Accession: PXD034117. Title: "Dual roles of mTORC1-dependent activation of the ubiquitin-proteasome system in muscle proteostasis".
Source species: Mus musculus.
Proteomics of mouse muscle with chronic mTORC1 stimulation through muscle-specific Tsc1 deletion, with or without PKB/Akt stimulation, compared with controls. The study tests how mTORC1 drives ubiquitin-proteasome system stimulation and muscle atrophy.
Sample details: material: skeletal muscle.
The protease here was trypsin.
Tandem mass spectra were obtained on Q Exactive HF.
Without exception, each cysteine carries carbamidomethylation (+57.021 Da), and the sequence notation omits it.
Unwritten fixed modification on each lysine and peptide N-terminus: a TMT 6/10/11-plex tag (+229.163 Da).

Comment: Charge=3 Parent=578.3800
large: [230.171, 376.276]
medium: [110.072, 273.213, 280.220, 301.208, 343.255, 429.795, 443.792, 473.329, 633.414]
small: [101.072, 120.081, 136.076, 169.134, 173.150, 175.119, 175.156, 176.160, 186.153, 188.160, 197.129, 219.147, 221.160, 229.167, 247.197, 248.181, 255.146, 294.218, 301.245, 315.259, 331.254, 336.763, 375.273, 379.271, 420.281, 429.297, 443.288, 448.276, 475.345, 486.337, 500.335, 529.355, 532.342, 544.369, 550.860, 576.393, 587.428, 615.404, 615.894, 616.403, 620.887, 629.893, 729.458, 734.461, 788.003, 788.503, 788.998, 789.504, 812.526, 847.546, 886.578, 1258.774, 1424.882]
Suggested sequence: KLGELTGTVK
Certainty: 99%
Mods: only the fixed ones | Theoretical neutral mass: 1732.1067 Da | Error: +6.6 ppm | Intensity explained: 48% | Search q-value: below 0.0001 | Organism: Mus musculus | Observed mass: 1732.118 Da | Order not fixed by the main ion series: L2-G3
Ion assignments: y1+ at 376.276, y2+ at 475.345, y3+ at 576.393, y4+ at 633.414, y5+ at 734.461, y6+ at 847.546, b1+ at 587.428, b1++ at 294.218, b3++ at 379.271, b4+ at 886.578, b4++ at 443.792, b5++ at 500.335, b6++ at 550.860, b8+ at 1258.774, b8++ at 629.893, y4-H2O+ at 615.404, b8-H2O++ at 620.887, tag ion at 230.171